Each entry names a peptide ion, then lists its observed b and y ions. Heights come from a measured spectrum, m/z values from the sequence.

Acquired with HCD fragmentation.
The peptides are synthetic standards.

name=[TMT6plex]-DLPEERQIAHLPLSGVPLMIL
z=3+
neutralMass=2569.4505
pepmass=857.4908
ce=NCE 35
245.1860  11.0 [y2]
345.1971  14.0 [b1]
458.2812  11.0 [b2]
586.3633  10.0 [y5]
641.3536  9.0 [b9^2]
684.3766  8.0 [b4]
709.8831  86.0 [b10^2]
766.4252  100.0 [b11^2]
814.9515  5.0 [b12^2]
871.4935  11.0 [b13^2]
915.0096  8.0 [b14^2]
943.5203  65.0 [b15^2]
993.0545  55.0 [b16^2]
1041.5809  5.0 [b17^2]
1098.1229  7.0 [b18^2]
1531.8430  6.0 [b11]
END

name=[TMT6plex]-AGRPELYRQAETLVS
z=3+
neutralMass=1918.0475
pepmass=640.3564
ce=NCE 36
106.0499  27.6 [y1]
205.1183  62.1 [y2]
257.6686  89.7 [b3^2]
301.2073  6.9 [b1]
358.2288  6.9 [b2]
370.7163  51.7 [b5^2]
419.2500  3.4 [y4]
427.2583  10.3 [b6^2]
452.2484  6.9 [y8^2]
508.7899  10.3 [b7^2]
514.3299  13.8 [b3]
586.8405  24.2 [b8^2]
650.8698  6.9 [b9^2]
750.9097  41.4 [b11^2]
801.4335  89.7 [b12^2]
857.9755  100.0 [b13^2]
907.5098  6.9 [b14^2]
1179.6368  10.3 [y10]
1405.7322  13.8 [y12]
END

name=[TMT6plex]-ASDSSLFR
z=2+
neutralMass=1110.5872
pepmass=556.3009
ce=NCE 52
175.1190  100.0 [y1]
301.2073  28.0 [b1]
322.1874  16.0 [y2]
388.2393  19.0 [b2]
435.2714  4.0 [y3]
503.2663  90.0 [b3]
522.3035  4.0 [y4]
590.2983  41.0 [b4]
609.3355  28.0 [y5]
677.3303  25.0 [b5]
724.3624  2.0 [y6]
790.4144  1.0 [b6]
811.3945  1.0 [y7]
END

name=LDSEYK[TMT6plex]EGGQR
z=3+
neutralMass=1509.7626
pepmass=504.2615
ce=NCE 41
175.1190  62.0 [y1]
229.1183  68.0 [b2]
303.1775  4.0 [y2]
316.1503  6.0 [b3]
360.1990  13.0 [y3]
417.2205  93.0 [y4]
452.2641  54.0 [y6^2]
533.7958  78.0 [y7^2]
546.2631  45.0 [y5]
598.3171  21.0 [y8^2]
641.8331  100.0 [y9^2]
699.3466  45.0 [y10^2]
1066.5842  5.0 [y7]
END

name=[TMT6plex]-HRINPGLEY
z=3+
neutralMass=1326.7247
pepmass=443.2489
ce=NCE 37
182.0812  35.0 [y1]
262.1688  3.0 [b2^2]
375.7322  22.0 [b4^2]
424.2586  10.0 [b5^2]
452.7693  100.0 [b6^2]
509.3114  19.0 [b7^2]
523.3303  2.0 [b2]
573.8327  10.0 [b8^2]
636.4143  1.0 [b3]
750.4572  6.0 [b4]
904.5314  17.0 [b6]
1017.6155  2.0 [b7]
END

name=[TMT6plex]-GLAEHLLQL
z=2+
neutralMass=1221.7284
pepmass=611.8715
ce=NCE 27
260.1605  52.0 [y2]
369.2108  80.0 [b5^2]
373.2445  23.0 [y3]
400.2757  1.0 [b2]
425.7528  100.0 [b6^2]
471.3128  4.0 [b3]
482.2949  52.0 [b7^2]
486.3286  4.0 [y4]
546.3242  41.0 [b8^2]
600.3555  22.0 [b4]
623.3875  5.0 [y5]
737.4144  28.0 [b5]
850.4984  23.0 [b6]
963.5825  16.0 [b7]
END